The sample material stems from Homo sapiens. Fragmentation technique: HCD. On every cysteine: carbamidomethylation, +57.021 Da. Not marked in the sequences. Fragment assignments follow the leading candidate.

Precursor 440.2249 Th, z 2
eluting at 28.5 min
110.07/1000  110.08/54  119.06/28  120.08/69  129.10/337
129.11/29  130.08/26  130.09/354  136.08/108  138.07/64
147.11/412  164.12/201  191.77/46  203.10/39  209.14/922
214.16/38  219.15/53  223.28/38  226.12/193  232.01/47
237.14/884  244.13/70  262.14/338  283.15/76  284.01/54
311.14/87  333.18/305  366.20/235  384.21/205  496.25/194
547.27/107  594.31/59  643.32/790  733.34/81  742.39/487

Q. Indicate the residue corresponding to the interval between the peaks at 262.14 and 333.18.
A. A gap of 71.04 fits alanine (A), residue mass 71.04.

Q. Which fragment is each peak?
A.
147.11 y1 +K
262.14 y2 +D
333.18 y3 +A
496.25 y4 +Y
643.32 y5 +F
742.39 y6 +V
237.14 b2 +HV
384.21 b3 +F
547.27 b4 +Y
733.34 b6 +AD
129.10 y1-H2O
130.09 y1-NH3
244.13 y2-H2O
366.20 b3-H2O
209.14 a2
283.15 int. FY-CO
311.14 int. FY
110.07 imm. H
120.08 imm. F
136.08 imm. Y

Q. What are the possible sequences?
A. HVFYADK
Certainty: confident
Other possibilities: none in contention

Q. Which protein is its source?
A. Integral membrane protein GPR180 (GPR180, Q86V85), residues 123 to 129.

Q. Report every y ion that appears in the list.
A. y1, y2, y3, y4, y5 and y6.

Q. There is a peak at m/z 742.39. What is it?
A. m/z 742.39 = y6; the last 6 residues (VFYADK), charge 1+.

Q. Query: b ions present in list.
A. b2, b3, b4 and b6.